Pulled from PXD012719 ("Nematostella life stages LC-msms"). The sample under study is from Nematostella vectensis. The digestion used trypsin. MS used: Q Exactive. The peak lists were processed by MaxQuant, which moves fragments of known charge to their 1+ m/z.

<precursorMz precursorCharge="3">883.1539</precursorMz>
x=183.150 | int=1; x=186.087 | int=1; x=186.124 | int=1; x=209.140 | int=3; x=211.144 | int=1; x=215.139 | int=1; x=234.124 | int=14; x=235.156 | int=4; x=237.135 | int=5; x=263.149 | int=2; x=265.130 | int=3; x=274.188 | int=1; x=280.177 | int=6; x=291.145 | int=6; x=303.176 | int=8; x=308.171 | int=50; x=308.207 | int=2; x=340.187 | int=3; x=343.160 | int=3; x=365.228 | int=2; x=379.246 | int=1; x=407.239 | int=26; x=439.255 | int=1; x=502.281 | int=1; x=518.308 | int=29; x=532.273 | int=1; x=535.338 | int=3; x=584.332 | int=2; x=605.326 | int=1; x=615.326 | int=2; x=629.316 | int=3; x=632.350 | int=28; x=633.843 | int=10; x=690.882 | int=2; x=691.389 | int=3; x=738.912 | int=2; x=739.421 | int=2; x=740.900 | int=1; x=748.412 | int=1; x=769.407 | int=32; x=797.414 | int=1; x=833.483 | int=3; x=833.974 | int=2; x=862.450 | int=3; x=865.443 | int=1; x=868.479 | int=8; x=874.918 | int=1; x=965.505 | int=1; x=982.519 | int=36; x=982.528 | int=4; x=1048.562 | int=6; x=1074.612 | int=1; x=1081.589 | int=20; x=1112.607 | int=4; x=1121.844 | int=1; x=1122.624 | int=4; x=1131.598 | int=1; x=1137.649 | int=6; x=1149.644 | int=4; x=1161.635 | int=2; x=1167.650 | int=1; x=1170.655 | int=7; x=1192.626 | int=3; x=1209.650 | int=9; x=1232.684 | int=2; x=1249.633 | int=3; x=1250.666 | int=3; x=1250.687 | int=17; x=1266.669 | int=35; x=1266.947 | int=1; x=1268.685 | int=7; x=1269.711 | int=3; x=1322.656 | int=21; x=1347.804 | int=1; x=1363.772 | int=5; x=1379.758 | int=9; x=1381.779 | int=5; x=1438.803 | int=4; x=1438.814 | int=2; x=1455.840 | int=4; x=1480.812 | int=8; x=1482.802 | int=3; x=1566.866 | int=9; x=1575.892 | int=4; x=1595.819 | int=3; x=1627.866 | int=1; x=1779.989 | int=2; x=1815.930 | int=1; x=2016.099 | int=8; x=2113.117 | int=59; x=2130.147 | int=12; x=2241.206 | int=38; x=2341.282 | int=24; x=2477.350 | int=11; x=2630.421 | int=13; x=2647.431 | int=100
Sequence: [+57.0215]-LHVKPSISTFTLGQVNVHNPFVR, low / LH[+57.0215]VKPSISTFTLGQVNVHNPFVR, low
From protein: Vitellogenin (NEMVEDRAFT_v1g205229, A7S177)
Organism: Nematostella vectensis
Observed mass: 2646.440 Da
Marked peaks for the first candidate: 186.09: internal-GQ; 209.14: internal-HV-CO; 215.14: internal-TL; 237.14: internal-HV; 274.19: y2; 280.18: a2; 308.17: b2; 365.23: internal-HVK; 379.25: a3; 407.24: b3; 502.28: b9-NH3++; 518.31: y4; 535.34: b4; 584.33: b10++; 605.33: y10++; 615.33: y5-NH3; 632.35: y5; 633.84: y11++; 691.39: b12++; 740.90: y13++; 769.41: y6; 833.48: b15++; 868.48: y7; 965.51: y8-NH3; 982.52: y8; 1048.56: y19-NH3++; 1081.59: y9; 1112.61: y20-NH3++; 1149.64: b10-H2O; 1161.64: y21-H2O++; 1167.65: b10; 1170.66: y21++; 1192.63: y10-NH3; 1209.65: y10; 1249.63: y11-NH3; 1250.69: b11-H2O; 1266.67: y11; 1268.69: b11; 1363.77: b12-H2O; 1379.76: y12; 1381.78: b12; 1438.80: b13; 1480.81: y13; 1566.87: b14; 1627.87: y14; 1779.99: b16; 1815.93: y16; 2016.10: b18; 2113.12: y19; 2130.15: b19; 2241.21: y20; 2477.35: y22; 2647.43: prec